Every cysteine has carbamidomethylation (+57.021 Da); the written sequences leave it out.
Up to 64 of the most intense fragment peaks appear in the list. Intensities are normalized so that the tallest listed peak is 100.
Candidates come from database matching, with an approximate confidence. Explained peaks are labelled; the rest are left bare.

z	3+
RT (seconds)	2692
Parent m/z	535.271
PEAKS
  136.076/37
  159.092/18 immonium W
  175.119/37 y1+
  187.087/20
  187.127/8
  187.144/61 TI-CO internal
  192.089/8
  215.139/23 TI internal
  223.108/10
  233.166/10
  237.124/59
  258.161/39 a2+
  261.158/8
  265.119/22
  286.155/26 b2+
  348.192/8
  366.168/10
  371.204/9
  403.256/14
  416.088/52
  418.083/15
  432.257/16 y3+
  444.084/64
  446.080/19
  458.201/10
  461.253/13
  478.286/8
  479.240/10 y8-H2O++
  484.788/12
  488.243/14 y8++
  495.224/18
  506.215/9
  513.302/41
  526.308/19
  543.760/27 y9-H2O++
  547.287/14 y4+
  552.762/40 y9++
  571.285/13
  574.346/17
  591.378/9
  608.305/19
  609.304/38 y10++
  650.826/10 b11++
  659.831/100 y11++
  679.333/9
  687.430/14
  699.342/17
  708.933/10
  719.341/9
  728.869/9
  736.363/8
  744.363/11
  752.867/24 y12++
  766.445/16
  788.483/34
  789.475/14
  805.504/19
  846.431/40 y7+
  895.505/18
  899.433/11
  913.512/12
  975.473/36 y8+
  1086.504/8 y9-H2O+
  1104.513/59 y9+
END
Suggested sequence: VWTIEEGELDKER
Estimated confidence: 99%
Not ruled out: none in contention
Calculated mass: 1602.7890 Da
Matched intensity: 45%
Bonds covered: 10 of 12
Organism: Mus musculus
Order taken from the database: G7-L9

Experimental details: Taxonomy: Mus musculus. The sample: material: tibialis anterior muscle (pooled); extract: diGly (K-ε-GG) ubiquitin remnant peptide enrichment. The proteins underwent trypsin digestion. The mass spectrometer used was Orbitrap Fusion Lumos, with HCD as the fragmentation method.